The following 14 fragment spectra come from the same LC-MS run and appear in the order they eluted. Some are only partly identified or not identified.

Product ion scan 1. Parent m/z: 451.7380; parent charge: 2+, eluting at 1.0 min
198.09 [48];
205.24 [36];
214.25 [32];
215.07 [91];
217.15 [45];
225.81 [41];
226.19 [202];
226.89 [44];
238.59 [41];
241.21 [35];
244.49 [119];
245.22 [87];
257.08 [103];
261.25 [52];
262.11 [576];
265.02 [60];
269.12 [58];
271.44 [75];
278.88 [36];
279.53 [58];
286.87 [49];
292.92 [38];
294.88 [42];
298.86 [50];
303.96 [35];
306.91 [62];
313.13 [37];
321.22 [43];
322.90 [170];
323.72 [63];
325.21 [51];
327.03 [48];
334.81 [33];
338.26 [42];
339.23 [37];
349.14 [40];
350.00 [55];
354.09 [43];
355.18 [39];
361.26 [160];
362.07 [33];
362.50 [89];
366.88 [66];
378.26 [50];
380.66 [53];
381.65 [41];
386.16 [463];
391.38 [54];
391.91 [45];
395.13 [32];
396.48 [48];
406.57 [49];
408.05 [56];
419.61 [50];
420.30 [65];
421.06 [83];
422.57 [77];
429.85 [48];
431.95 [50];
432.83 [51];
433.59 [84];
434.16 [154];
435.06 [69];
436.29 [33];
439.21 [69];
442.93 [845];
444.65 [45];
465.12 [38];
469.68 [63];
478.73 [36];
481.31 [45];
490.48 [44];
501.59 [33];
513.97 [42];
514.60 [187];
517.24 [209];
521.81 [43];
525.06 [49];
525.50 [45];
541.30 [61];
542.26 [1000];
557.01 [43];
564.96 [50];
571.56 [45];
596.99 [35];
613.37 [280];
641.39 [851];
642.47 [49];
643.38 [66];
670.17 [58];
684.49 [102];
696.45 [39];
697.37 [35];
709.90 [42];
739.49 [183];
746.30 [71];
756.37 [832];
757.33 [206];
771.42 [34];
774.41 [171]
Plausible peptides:
#1 RNN[Deamidated]GVVDK [strong]
#2 RN[Deamidated]NGVVDK [very weak]
Chemical formula: C36H63N13O14 | Theoretical neutral mass: 901.4617 Da | Bonds covered: 4 of 7 | Precursor neutral mass: 901.461 Da
What each peak is under the best match: 262.11 is y2, 361.26 is y3, 362.07 is y3 iso1, 386.16 is b3, 442.93 is parent-18^2, 517.24 is y5, 542.26 is b5, 613.37 is a6, 641.39 is b6, 642.47 is b6 iso1, 756.37 is b7, 757.33 is b7 iso1

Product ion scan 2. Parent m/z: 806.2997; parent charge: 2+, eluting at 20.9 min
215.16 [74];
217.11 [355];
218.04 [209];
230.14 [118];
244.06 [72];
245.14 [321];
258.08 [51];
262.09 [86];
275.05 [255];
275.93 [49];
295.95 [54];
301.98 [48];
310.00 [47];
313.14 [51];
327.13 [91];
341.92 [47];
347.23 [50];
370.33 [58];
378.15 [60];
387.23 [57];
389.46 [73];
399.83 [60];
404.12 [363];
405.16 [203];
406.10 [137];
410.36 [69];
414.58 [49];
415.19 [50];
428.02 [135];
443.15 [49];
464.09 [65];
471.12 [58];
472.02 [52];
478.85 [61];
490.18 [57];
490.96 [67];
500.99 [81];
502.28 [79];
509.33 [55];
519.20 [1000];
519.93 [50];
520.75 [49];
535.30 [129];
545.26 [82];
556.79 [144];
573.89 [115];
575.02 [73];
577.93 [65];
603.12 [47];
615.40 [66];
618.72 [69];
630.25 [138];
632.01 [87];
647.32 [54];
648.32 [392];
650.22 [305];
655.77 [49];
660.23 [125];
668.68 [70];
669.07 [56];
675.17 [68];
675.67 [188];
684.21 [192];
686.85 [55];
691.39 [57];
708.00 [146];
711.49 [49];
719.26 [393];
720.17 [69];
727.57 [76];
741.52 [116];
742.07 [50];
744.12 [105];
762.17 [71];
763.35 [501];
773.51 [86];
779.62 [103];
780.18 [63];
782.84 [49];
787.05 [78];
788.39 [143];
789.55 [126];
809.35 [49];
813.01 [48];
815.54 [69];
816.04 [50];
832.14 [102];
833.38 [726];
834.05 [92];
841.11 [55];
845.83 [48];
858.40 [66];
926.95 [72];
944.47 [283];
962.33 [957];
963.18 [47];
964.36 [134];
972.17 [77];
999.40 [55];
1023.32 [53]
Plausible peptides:
#1 DEC[Carbamidomethyl]NMENAEN[Deamidated]GEAK [very strong]
Chemical formula: C60H94N18O30S2 | Theoretical neutral mass: 1610.5825 Da | Bonds covered: 8 of 13 | Precursor neutral mass: 1610.585 Da
What each peak is: 217.11 is a2, 245.14 is b2, 347.23 is y3, 404.12 is y4, 405.16 is b3, 519.20 is b4 or y5, 630.25 is y6-18, 648.32 is y6, 650.22 is b5, 684.21 is y12^2, 719.26 is y7, 720.17 is y7 iso1, 762.17 is b6-17, 833.38 is y8, 962.33 is y9, 963.18 is y9 iso1, 964.36 is b8

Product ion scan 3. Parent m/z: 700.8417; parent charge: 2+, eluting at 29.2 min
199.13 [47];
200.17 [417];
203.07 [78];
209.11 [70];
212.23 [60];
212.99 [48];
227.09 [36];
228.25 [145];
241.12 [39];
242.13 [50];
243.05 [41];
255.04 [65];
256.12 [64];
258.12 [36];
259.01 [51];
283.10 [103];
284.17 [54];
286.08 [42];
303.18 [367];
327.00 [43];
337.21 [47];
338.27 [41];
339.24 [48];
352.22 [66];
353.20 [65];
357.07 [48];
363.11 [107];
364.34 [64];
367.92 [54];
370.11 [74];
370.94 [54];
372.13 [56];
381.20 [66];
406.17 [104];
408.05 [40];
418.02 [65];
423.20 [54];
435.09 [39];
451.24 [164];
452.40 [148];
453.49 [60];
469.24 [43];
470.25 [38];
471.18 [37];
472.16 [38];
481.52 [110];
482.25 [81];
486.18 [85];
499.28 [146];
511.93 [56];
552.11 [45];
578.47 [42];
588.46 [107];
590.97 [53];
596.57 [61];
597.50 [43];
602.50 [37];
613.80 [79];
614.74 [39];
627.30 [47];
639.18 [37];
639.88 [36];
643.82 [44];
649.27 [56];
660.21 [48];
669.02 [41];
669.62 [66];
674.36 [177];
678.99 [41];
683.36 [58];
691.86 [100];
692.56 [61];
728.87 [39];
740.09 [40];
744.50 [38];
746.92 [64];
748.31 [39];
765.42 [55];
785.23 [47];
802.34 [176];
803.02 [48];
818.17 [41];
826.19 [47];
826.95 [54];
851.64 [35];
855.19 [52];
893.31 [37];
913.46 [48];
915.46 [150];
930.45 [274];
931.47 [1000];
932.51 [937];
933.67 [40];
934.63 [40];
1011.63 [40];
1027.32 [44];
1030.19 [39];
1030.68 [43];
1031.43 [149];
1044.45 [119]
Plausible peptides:
#1 NIEELQQQN[Deamidated]QR [strong]
Chemical formula: C56H93N19O23 | Theoretical neutral mass: 1399.6692 Da | Bonds covered: 6 of 10 | Precursor neutral mass: 1399.669 Da
What each peak is: 200.17 is a2, 228.25 is b2, 303.18 is y2, 339.24 is b3-18, 357.07 is b3, 469.24 is b4-17, 486.18 is b4, 674.36 is y5, 691.86 is parent-18^2, 802.34 is y6, 915.46 is y7, 1044.45 is y8

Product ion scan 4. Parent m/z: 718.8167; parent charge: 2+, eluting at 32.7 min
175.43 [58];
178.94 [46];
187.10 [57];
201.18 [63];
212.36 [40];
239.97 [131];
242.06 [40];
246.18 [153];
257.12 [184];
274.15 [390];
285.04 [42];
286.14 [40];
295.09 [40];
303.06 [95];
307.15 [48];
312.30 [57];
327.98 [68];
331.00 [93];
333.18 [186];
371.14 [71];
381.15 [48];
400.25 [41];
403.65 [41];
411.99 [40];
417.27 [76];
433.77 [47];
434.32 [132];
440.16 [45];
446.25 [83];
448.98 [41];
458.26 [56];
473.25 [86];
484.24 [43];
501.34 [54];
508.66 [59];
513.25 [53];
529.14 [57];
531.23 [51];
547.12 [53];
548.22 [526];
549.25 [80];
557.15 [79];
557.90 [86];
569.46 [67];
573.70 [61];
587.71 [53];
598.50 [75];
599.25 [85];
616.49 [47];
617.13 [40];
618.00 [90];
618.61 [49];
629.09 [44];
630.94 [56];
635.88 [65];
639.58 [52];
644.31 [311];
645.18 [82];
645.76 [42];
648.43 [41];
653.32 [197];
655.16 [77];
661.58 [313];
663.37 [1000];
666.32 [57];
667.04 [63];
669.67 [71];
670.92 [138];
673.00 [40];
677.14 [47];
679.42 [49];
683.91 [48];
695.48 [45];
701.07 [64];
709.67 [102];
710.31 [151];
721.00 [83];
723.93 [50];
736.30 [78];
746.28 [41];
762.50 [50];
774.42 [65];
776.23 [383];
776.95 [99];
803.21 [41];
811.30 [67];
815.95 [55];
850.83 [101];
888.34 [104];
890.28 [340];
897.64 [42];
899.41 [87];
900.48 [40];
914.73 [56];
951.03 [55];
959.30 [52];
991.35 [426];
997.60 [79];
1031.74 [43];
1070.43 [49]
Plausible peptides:
#1 LC[Carbamidomethyl]GDTNLN[Deamidated]NMQR [moderate]
#2 LC[Carbamidomethyl]GDTNLNN[Deamidated]MQR [very weak]
Precursor neutral mass: 1435.619 Da
What each peak is under the best match: 246.18 is a2, 274.15 is b2, 303.06 is y2 or a3, 331.00 is b3, 434.32 is y3, 446.25 is b4, 529.14 is b5-18, 547.12 is b5, 548.22 is y4, 549.25 is y4 iso1, 653.32 is y11-18^2, 663.37 is y5, 709.67 is parent-18^2, 774.42 is b7, 776.23 is y6, 890.28 is y7, 991.35 is y8

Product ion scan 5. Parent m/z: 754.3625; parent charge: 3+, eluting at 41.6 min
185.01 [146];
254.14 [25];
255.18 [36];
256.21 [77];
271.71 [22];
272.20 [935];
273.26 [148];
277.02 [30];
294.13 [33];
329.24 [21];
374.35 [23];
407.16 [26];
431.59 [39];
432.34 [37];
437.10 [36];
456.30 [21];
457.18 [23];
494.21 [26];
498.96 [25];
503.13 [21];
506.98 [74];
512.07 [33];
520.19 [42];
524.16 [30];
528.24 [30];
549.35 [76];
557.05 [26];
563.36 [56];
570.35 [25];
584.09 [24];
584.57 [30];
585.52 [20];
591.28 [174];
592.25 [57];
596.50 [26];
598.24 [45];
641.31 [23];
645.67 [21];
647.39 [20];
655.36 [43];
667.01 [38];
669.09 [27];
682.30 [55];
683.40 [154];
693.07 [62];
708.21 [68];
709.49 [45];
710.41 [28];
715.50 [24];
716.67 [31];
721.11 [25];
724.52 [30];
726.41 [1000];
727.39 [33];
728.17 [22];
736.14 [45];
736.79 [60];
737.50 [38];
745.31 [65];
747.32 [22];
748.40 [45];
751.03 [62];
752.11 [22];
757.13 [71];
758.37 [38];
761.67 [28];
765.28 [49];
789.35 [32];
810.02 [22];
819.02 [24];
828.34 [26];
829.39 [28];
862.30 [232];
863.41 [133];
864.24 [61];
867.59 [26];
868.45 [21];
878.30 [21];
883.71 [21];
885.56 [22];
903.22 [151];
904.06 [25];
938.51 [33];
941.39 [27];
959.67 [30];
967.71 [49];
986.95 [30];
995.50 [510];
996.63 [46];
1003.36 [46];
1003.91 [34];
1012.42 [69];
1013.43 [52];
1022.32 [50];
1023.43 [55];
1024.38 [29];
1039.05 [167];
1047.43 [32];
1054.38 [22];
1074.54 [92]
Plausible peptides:
#1 LAAAEQ[Deamidated]YHQILC[Carbamidomethyl]PGPSHDPR [strong]
Chemical formula: C98H149N29O31S | Theoretical neutral mass: 2260.0695 Da | Bonds covered: 9 of 19 | Precursor neutral mass: 2260.066 Da
What each peak is: 185.01 is b2, 272.20 is y2, 524.16 is y4, 708.21 is y6, 765.28 is y7, 862.30 is y8, 863.41 is y8 iso1, 903.22 is y15^2, 995.50 is b18^2, 1022.32 is y9, 1039.05 is y18^2, 1074.54 is y19^2

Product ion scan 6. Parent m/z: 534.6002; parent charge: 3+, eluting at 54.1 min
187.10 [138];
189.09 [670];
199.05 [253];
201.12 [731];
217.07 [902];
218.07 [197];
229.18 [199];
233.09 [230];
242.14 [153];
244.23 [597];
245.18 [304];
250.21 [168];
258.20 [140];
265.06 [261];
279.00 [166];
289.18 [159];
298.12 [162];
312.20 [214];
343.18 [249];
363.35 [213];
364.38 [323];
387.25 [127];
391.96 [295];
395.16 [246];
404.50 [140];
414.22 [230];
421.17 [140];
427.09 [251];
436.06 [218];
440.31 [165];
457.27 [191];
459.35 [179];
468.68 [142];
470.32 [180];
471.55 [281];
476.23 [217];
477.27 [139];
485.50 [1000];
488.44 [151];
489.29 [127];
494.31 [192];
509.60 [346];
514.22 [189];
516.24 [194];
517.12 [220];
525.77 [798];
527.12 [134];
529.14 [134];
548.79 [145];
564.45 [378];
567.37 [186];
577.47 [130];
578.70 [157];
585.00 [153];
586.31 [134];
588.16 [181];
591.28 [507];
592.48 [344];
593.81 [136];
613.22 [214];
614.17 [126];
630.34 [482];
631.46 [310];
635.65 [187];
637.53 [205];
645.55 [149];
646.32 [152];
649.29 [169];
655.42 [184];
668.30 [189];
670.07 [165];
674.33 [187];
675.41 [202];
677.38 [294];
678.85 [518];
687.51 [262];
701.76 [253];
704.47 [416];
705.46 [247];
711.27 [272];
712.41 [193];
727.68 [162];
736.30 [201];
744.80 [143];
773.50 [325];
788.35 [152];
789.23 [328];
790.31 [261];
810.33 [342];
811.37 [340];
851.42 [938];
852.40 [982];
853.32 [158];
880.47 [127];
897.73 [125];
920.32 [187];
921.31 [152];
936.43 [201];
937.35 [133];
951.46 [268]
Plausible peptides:
#1 EDVTHFVC[Carbamidomethyl]QAAVPK picked at isotope +1 [very strong]
Chemical formula: C70H109N19O22S | Theoretical neutral mass: 1599.7715 Da | Bonds covered: 5 of 13 | Precursor neutral mass: 1600.779 Da (M+1 peak)
What each peak is: 217.07 is a2, 244.23 is y2, 343.18 is y3, 387.25 is y7^2, 485.50 is y5, 678.85 is y12^2, 773.50 is y7

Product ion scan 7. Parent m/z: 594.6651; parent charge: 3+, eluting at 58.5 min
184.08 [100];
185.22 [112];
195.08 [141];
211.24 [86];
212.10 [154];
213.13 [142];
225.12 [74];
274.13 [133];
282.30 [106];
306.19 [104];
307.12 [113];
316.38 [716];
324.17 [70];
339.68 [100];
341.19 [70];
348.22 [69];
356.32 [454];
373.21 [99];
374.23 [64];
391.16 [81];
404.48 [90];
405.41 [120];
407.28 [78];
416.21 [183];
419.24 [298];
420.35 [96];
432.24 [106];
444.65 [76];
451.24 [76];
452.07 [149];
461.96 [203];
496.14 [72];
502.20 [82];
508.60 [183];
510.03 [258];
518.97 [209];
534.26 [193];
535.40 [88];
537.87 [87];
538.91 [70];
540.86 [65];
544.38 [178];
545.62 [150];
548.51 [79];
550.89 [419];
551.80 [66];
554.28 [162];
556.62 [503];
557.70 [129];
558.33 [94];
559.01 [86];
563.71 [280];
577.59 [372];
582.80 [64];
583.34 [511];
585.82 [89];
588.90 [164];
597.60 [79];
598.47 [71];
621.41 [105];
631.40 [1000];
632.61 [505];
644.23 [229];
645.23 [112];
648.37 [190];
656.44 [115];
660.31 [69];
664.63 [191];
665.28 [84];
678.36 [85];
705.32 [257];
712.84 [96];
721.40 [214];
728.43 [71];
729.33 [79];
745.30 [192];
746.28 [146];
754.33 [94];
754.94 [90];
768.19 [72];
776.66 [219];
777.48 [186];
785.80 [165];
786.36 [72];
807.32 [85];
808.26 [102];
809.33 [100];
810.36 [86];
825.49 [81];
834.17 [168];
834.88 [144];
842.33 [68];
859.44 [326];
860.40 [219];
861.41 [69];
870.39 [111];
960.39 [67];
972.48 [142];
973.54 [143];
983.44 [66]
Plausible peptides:
#1 IIGANM[Oxidation]RTYLLEKSR picked at isotope +1 [strong]
Chemical formula: C77H133N23O23S | Theoretical neutral mass: 1779.9665 Da | Bonds covered: 4 of 14 | Precursor neutral mass: 1780.973 Da (M+1 peak)
What each peak is: 451.24 is b5-18, 556.62 is y14^3, 583.34 is y9^2, 631.40 is b11^2, 745.30 is y6

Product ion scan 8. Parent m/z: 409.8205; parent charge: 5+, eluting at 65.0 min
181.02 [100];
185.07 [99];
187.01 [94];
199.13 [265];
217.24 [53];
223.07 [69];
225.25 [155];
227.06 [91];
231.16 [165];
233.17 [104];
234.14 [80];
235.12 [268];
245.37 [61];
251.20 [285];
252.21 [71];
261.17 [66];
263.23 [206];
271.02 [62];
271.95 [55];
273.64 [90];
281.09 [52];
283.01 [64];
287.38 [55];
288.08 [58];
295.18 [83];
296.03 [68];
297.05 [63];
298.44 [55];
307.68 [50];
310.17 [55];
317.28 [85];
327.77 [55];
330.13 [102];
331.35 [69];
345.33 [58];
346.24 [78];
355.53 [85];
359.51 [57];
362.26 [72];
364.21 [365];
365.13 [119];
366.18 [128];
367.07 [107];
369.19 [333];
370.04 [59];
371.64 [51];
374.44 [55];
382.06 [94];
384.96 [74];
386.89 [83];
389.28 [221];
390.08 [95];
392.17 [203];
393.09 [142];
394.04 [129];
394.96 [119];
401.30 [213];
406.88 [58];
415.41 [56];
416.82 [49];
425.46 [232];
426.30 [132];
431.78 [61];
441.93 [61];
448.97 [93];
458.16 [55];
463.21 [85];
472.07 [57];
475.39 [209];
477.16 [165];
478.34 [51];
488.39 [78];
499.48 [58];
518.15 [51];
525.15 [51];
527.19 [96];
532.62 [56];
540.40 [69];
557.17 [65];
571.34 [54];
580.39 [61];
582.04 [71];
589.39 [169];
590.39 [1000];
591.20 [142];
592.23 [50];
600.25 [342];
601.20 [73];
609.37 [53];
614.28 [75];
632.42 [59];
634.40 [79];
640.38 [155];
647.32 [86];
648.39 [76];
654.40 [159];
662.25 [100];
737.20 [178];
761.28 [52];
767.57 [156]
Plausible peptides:
#1 LHLIYLIN[Deamidated]DVLHHC[Carbamidomethyl]QR [very strong]
Chemical formula: C92H145N27O24S | Theoretical neutral mass: 2044.0677 Da | Bonds covered: 8 of 15 | Precursor neutral mass: 2044.066 Da
What each peak is: 251.20 is b2, 346.24 is b3-18, 364.21 is b3, 365.13 is b3 iso1, 369.19 is y5^2, 463.21 is y3, 475.39 is y7^2, 590.39 is y9^2, 600.25 is y4, 601.20 is y4 iso1, 640.38 is b5, 737.20 is y5

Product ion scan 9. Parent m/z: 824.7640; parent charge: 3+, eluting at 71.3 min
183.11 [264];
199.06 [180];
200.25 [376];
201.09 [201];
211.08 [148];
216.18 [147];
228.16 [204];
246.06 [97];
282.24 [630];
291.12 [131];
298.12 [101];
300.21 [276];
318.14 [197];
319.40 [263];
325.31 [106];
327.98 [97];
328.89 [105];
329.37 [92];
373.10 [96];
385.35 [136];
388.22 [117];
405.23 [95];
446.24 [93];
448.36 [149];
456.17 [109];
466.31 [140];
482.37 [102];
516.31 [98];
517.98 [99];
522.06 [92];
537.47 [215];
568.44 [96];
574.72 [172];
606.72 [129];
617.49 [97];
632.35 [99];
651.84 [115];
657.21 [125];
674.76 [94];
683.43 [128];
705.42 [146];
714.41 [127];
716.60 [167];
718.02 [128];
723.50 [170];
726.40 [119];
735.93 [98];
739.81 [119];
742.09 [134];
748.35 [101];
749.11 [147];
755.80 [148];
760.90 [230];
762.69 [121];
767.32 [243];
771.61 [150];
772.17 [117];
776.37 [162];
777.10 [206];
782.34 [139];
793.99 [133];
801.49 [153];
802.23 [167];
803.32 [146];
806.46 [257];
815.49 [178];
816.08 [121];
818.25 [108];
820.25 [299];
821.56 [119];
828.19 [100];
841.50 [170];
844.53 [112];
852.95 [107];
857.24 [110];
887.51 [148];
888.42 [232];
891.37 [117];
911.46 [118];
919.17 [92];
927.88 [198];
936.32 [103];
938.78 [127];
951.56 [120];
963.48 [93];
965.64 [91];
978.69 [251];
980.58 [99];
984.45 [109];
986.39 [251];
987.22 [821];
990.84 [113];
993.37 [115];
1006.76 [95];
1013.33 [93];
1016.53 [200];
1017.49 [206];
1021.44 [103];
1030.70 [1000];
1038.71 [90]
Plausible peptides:
#1 VTVISPGYIHTNLSVN[Deamidated]AVTADGSR [strong]
Chemical formula: C107H174N30O37 | Theoretical neutral mass: 2471.2656 Da | Bonds covered: 8 of 23 | Precursor neutral mass: 2471.270 Da
What each peak is: 282.24 is b3-18, 300.21 is b3, 705.42 is y7, 742.09 is b14^2, 772.17 is y15^2, 776.37 is y8, 891.37 is y9, 987.22 is y19^2, 1030.70 is y20^2

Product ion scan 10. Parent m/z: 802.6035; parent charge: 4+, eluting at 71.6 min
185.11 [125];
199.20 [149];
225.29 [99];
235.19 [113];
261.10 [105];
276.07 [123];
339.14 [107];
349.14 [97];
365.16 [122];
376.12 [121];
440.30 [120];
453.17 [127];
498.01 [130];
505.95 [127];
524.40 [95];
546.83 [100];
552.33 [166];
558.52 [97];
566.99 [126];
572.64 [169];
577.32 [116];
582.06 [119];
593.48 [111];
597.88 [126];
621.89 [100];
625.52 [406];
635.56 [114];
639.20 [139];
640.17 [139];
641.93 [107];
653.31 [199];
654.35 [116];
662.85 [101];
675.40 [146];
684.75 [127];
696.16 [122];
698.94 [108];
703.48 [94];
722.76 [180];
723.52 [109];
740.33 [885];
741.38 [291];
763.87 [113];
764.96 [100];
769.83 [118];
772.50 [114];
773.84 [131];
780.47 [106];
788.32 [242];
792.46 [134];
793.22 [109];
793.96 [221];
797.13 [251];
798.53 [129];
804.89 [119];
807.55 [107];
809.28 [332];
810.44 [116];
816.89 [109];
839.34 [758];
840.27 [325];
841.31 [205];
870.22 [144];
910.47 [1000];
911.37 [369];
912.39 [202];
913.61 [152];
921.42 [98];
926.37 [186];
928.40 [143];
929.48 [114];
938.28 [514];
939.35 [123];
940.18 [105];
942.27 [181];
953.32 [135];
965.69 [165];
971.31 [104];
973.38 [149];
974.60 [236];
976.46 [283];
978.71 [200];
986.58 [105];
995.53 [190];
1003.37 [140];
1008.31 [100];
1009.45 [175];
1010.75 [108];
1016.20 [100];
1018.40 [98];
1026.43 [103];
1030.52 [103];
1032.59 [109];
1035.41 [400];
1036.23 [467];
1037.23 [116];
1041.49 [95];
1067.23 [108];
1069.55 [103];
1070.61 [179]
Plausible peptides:
#1 HSVEVTN[Deamidated]C[Carbamidomethyl]FSVPHNESEDEVAVDMEFAK [moderate]
#2 HSVEVTNC[Carbamidomethyl]FSVPHN[Deamidated]ESEDEVAVDMEFAK [very weak]
Precursor neutral mass: 3206.385 Da
What each peak is under the best match: 365.16 is y3, 453.17 is b4, 552.33 is b5, 653.31 is b6, 740.33 is y6, 741.38 is y6 iso1, 839.34 is y7, 840.27 is y7 iso1, 910.47 is y8, 911.37 is y8 iso1, 928.40 is b8, 1009.45 is y9, 1035.41 is b18^2, 1067.23 is y19^2

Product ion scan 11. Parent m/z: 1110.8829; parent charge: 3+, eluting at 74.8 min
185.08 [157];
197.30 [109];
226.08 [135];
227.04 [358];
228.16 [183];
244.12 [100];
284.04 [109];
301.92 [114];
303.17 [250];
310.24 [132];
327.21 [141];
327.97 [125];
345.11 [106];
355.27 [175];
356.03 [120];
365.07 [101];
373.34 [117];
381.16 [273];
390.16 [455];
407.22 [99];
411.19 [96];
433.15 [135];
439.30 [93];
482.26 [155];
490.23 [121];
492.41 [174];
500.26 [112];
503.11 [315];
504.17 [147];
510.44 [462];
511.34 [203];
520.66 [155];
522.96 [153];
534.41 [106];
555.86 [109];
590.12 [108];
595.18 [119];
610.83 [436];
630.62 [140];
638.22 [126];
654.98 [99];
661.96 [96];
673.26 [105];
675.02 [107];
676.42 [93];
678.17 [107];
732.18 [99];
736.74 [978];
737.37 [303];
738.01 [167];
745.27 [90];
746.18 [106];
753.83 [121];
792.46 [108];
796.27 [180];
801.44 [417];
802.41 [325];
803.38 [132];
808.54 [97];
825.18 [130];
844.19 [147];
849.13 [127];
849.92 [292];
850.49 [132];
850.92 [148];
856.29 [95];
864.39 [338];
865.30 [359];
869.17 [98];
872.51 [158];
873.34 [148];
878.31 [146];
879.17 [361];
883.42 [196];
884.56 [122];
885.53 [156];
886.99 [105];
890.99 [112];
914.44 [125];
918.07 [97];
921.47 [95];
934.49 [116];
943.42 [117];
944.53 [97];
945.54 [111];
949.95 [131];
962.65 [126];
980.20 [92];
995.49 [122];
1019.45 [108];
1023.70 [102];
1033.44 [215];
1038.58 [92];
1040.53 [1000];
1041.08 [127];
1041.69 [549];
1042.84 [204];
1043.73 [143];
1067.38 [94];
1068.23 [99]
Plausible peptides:
#1 PVLAEPQEPAASVDTAGPEPSC[Carbamidomethyl]SPAAGAAVLSQR [very strong]
Chemical formula: C141H228N40O51S | Theoretical neutral mass: 3329.6198 Da | Bonds covered: 10 of 33 | Precursor neutral mass: 3329.627 Da
What each peak is: 303.17 is y2, 310.24 is b3, 381.16 is b4, 390.16 is y3, 503.11 is y4, 673.26 is y6, 801.44 is y8, 864.39 is b8, 872.51 is y9, 943.42 is y10 or b9-18, 1040.53 is y11

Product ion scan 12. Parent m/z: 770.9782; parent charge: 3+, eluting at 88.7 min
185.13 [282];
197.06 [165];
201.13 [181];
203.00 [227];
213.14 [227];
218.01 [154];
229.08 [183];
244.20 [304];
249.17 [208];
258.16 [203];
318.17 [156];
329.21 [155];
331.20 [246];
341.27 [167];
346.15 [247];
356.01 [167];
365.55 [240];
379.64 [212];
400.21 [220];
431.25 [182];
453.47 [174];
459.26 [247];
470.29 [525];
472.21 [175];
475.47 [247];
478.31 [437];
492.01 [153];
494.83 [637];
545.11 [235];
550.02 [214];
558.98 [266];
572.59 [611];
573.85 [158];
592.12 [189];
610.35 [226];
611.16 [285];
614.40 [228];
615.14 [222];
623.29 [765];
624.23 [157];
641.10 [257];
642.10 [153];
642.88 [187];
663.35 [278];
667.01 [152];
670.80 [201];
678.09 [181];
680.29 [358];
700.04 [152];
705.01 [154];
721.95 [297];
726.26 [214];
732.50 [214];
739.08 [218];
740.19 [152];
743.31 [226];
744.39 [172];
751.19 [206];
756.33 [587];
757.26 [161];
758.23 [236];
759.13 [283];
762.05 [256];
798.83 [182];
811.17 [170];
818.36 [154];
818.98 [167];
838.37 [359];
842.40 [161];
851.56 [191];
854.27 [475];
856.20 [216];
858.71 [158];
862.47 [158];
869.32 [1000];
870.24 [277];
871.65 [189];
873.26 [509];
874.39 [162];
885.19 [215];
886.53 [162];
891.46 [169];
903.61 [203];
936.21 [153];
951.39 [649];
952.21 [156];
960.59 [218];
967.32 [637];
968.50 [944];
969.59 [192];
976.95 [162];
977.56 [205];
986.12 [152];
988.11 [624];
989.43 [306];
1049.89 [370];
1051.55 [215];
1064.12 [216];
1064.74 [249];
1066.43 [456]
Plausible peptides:
#1 GRADGDWDDQEVLDYFS[Phospho]DK [strong]
Chemical formula: C96H136N25O40P | Theoretical neutral mass: 2309.9114 Da | Bonds covered: 10 of 18 | Precursor neutral mass: 2309.913 Da
What each peak is: 197.06 is b2-17, 229.08 is b5^2, 331.20 is y3-98, 379.64 is b7^2, 400.21 is b4, 494.83 is b9^2, 558.98 is b10^2, 623.29 is b11^2, 756.33 is y6-98, 757.26 is y6-98 iso1, 758.23 is b7, 854.27 is y6, 869.32 is y7-98, 873.26 is b8, 874.39 is b8 iso1, 967.32 is y7, 968.50 is y8-98, 969.59 is y8-98 iso1, 1049.89 is y17^2, 1066.43 is y8

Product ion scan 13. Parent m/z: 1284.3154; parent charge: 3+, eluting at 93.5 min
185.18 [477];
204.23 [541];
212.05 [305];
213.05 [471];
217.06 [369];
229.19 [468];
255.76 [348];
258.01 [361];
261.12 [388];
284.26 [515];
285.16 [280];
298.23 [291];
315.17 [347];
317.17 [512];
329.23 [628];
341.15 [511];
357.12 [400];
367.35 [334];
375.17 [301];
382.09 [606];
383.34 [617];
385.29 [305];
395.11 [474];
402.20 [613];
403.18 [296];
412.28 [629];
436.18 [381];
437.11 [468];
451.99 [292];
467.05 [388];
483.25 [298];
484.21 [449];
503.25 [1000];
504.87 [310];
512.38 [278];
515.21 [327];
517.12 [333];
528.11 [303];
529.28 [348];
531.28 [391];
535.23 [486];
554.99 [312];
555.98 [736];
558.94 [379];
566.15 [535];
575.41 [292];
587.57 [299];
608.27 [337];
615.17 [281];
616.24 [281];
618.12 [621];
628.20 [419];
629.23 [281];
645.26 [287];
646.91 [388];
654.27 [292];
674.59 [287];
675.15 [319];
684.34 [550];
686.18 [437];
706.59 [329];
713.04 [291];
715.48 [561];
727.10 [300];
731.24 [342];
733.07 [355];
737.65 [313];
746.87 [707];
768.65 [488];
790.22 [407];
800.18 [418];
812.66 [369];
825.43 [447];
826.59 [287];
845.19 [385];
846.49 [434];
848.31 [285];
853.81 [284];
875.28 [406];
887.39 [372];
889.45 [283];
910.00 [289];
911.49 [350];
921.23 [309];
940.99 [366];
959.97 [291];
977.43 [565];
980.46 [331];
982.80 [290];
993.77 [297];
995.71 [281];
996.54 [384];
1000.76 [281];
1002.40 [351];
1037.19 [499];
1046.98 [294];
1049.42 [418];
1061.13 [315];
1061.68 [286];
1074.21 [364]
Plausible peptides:
#1 MIHTPDADLDVTNILQADEPTTLATNTLDLN[Deamidated]SVLGK [strong]
Chemical formula: C165H272N42O61S | Theoretical neutral mass: 3849.9194 Da | Bonds covered: 9 of 35 | Precursor neutral mass: 3849.924 Da
What each peak is: 217.06 is a2, 317.17 is y3, 382.09 is b3, 483.25 is b4, 503.25 is y5, 731.24 is y7, 846.49 is y8, 889.45 is b16^2, 982.80 is b18^2, 1046.98 is b19^2

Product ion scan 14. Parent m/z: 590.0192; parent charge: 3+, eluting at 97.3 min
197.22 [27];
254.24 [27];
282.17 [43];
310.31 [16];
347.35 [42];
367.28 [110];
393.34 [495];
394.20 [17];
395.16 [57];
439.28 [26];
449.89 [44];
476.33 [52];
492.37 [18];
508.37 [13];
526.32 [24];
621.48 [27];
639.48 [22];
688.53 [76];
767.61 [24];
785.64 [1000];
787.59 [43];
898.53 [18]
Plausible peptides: no peptide assigned
Precursor neutral mass: 1767.036 Da

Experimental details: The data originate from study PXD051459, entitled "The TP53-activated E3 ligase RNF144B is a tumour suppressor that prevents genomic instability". The sample under study is from Mus musculus. The study asks which proteins the TP53 target E3 ubiquitin ligase RNF144B controls during suppression of transformation. Oncogene-expressing (E1A and HRas G12V) mouse embryonic fibroblasts carrying a control shRNA against Renilla luciferase or an shRNA against Rnf144b were compared by label-free steady-state proteomics in three biological replicates each. Sample details: material: oncogene-expressing (E1A, HRas G12V) mouse embryonic fibroblasts; genotype: Rnf144b knockdown (shRNA); medium: DMEM with 10% FBS. The peptides result from digestion with trypsin. How were the spectra acquired? On Orbitrap Eclipse, using HCD. Fragments were measured at unit resolution, so match them within 0.5 m/z.